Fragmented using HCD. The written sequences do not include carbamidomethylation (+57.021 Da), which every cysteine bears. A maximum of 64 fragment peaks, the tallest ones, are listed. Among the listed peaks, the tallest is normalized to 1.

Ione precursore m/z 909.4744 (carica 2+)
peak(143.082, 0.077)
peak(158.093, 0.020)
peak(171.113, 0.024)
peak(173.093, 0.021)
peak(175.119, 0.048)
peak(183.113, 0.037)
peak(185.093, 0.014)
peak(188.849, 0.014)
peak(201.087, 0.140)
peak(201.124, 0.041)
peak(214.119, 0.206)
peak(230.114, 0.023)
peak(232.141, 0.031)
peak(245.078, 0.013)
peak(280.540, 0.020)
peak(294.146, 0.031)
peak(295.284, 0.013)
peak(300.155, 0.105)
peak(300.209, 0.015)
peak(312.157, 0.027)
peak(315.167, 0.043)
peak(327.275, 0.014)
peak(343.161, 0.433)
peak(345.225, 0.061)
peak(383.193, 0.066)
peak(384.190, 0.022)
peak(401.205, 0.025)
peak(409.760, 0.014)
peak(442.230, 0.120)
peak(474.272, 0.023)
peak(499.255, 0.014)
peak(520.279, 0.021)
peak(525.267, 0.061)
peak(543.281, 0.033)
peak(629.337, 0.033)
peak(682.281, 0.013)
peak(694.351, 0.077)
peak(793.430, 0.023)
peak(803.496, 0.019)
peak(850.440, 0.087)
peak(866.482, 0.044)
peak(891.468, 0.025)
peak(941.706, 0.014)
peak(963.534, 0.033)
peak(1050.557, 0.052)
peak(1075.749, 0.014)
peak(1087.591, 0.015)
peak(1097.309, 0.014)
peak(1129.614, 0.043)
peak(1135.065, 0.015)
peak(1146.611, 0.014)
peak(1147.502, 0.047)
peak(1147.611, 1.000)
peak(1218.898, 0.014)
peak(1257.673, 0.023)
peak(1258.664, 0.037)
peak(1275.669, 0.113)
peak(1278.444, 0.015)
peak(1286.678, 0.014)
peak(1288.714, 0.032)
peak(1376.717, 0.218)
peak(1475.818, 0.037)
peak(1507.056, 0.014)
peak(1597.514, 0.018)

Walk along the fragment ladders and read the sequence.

From precursor m/z 909.4744 and charge 2+, the neutral mass comes to 1816.934 Da.

Starting from water plus a proton (19.018), the y series reads from the C-terminus:
y1 175.119: +156.101 = R
y2 232.141: +57.022 = G
y3 345.225: +113.084 = L/I
y4 474.272: +129.047 = E
y6 694.351: +220.079 = maybe G + Y; order not shown
y? 850.440: +156.089 = maybe R, or G + V; order not shown
y? 963.534: +113.094 = L/I
y? 1050.557: +87.023 = S
y? 1147.611: +97.054 = P
y? 1275.669: +128.058 = Q
y? 1376.717: +101.048 = T
The last y ion falls 441.22 short of MH+, which corresponds to a gap, left open

b ladder (N-terminus first), start = proton (1.007):
b? 143.082: +142.075 = a mass that would fit A + A
b? 214.119: +71.037 = A
b? 343.161: +129.042 = E
b? 442.230: +99.069 = V
b? 543.281: +101.051 = T

Combined: (142.075 Da)AEVTQPSL(156.089 Da)(220.079 Da)ELGR. These steps give only the mass of each gap. Mass does not tell L from I, so L stands for either.

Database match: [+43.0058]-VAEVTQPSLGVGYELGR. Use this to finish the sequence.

Gap 142.075 -> [+43.0058]-V (142.074)
Gap 156.089 -> GV (156.090)
Gap 220.079 -> GY (220.085)
Peptide mass: 1816.932 Da (calculated).

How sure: confident
Peak labels:
143.082: b1
158.093: y1-NH3
171.113: internal-LG
173.093: internal-AE-CO
175.119: y1
183.113: internal-VT-H2O
185.093: internal-PS
201.087: internal-AE
201.124: internal-VT
214.119: b2
230.114: internal-TQ
232.141: y2
300.155: internal-AEV
315.167: a3
343.161: b3
345.225: y3
401.205: internal-AEVT
442.230: b4
474.272: y4
525.267: b5-H2O
543.281: b5
629.337: y12-H2O(2+)
694.351: y6
850.440: y8
963.534: y9
1050.557: y10
1147.611: y11
1275.669: y12
1376.717: y13